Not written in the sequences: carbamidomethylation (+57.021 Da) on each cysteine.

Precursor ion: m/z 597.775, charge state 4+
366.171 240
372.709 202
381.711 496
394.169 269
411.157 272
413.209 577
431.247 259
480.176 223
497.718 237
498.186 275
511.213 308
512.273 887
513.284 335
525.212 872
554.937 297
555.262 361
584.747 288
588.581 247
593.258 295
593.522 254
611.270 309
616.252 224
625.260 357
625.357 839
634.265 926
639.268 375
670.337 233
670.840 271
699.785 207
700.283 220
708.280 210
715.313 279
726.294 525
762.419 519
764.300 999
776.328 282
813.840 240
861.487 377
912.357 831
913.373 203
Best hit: GSEHSLDGEHFAMEVHIVHEK (confidence 0.99)
Elemental formula: C103H154N30O34S | Calculated monoisotopic mass: 2387.0964 Da | Matched intensity: 80% | Backbone bonds with an ion: 13 of 20 | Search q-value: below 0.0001 | Observed mass: 2387.071 Da | Order not shown by the fragments: G1-H4, G8-E9, F11-A12, H19-K21
Interpreted peaks: 366.17 -> internal EVH; 372.71 -> y6-H2O 2+; 381.71 -> y6 2+; 411.16 -> b4; 413.21 -> y3; 431.25 -> y7 2+; 480.18 -> b5-H2O; 498.19 -> b5; 512.27 -> y4; 525.21 -> b10 2+; 554.94 -> y14 3+; 588.58 -> b16 3+; 593.26 -> b6-H2O; 593.52 -> precursor-NH3 4+; 611.27 -> b6; 625.26 -> b12-H2O 2+; 625.36 -> y5; 634.27 -> b12 2+; 670.34 -> y11 2+; 670.84 -> y11 2+ 13C; 699.79 -> b13 2+; 700.28 -> b13 2+ 13C; 708.28 -> b7-H2O; 726.29 -> b7; 762.42 -> y6; 764.30 -> b14 2+; 813.84 -> b15 2+; 861.49 -> y7; 912.36 -> b9

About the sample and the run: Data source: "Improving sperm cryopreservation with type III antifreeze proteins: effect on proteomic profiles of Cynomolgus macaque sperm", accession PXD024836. Experimental condition: organism: Macaca fascicularis; material: sperm. For digestion, trypsin was used. Mass spectrometer used: timsTOF Pro.